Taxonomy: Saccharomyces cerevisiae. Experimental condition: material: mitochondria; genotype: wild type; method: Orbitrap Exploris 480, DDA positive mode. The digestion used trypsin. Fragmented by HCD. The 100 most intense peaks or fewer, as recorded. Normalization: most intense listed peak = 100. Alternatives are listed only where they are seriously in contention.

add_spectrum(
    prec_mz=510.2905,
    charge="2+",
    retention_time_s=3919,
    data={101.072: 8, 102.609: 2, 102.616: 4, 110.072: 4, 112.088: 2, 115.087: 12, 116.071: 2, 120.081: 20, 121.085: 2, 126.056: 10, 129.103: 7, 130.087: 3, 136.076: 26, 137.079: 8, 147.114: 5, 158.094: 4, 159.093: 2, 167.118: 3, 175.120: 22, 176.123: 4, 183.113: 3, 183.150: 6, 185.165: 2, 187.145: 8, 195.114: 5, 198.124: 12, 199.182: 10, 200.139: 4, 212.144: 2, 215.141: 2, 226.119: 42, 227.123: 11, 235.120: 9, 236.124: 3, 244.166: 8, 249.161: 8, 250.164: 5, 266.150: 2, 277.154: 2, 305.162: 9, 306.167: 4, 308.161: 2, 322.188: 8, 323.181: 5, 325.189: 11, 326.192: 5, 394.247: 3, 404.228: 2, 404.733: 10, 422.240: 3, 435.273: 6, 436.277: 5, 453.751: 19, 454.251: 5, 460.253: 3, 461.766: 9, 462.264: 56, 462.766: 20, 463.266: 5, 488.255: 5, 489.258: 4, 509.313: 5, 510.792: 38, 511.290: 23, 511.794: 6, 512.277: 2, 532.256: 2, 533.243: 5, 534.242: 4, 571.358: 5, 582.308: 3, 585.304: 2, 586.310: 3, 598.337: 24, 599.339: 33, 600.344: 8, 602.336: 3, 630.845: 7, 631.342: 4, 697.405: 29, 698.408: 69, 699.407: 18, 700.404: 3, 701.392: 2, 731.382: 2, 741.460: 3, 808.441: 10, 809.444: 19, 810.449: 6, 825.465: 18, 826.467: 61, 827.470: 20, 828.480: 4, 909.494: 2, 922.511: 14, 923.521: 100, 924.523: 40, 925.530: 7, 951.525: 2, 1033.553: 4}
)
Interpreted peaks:
y1 +R: 175.12
y2 +F: 322.19
y3 +I: 435.27
y4 +Y: 598.34
y5 +V: 697.41
y6 +Q: 825.47
y7 +P: 922.51
y7²⁺: 461.77
b2 +PP: 195.11
b4 +QV: 422.24
b5 +Y: 585.30
y1-NH3: 158.09
y6-NH3: 808.44
b3-H2O: 305.16
b4-H2O: 404.23
a2: 167.12
a4: 394.25
int. PQV: 325.19
int. PQVY: 488.26
immonium Q: 101.07
immonium R-NH3: 112.09
immonium F: 120.08
immonium Y: 136.08
immonium F+i: 121.09
y1+i: 176.12
b3-H2O+i: 306.17
int. PQV+i: 326.19
Best candidate: PPQVYIFR
ID confidence: 0.99
Modifications: none | Calculated monoisotopic mass: 1018.5600 Da | Precursor error: +6.3 ppm | Source protein: Large ribosomal subunit protein mL67 (MHR1, Q06630) | Species: Saccharomyces cerevisiae | Neutral mass: 1018.566 Da